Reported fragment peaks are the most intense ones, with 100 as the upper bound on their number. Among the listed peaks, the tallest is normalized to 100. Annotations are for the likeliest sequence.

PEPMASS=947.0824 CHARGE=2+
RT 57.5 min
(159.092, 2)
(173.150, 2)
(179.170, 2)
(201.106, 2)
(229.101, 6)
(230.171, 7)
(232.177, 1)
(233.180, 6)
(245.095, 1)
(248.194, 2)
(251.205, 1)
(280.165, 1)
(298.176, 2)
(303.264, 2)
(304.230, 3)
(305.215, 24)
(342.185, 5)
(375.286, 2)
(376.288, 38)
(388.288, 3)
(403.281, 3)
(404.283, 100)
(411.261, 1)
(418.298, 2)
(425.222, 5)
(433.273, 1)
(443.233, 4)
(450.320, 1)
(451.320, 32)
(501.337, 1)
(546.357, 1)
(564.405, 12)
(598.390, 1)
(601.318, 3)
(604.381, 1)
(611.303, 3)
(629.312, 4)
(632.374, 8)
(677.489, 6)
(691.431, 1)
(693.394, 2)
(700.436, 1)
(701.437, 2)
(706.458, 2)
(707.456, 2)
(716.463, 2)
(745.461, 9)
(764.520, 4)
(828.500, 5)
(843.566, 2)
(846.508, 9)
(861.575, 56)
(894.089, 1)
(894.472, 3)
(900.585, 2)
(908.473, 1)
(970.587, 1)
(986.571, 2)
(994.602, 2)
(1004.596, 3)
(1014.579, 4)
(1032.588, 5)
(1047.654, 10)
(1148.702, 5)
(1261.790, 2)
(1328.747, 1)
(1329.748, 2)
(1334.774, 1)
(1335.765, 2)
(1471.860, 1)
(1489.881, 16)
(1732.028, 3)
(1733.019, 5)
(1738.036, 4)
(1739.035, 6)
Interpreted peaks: 159.092 imm. W, 201.106 internal PM-CO, 229.101 internal PM, 280.165 internal PSL-H2O, 298.176 internal PSL, 305.215 whole tag, 342.185 internal PML, 376.288 a_1, 404.283 b_1, 411.261 internal PSLL, 443.233 internal PMLT, 451.320 y_1, 501.337 b_2, 564.405 y_2, 604.381 a_3, 629.312 internal PMLTW, 632.374 b_3, 677.489 y_3, 745.461 b_4, 764.520 y_4, 828.500 b_5-H2O, 843.566 y_5-H2O, 846.508 b_5, 861.575 y_5, 1004.596 a_6, 1014.579 b_6-H2O, 1032.588 b_6, 1047.654 y_6, 1148.702 y_7, 1261.790 y_8, 1329.748 b_9, 1471.860 y_10-H2O, 1489.881 y_10
Peptide call: [TMTpro]-VPMLTWPSLLK[TMTpro]
Confidence: 99%
Not ruled out: -
Molecular formula: C78[13C]14H151N15[15N]4O20S
Monoisotopic mass: 1892.1455 Da
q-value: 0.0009
Organism: Homo sapiens
Observed mass: 1892.150 Da

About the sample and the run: The sample analysed here came from Homo sapiens. Experimental condition: material: cells; health: childhood B cell precursor acute lymphoblastic leukemia; extract: soluble protein after heat treatment; fraction: 56. Digested with trypsin. These are HCD spectra acquired on Q Exactive HF.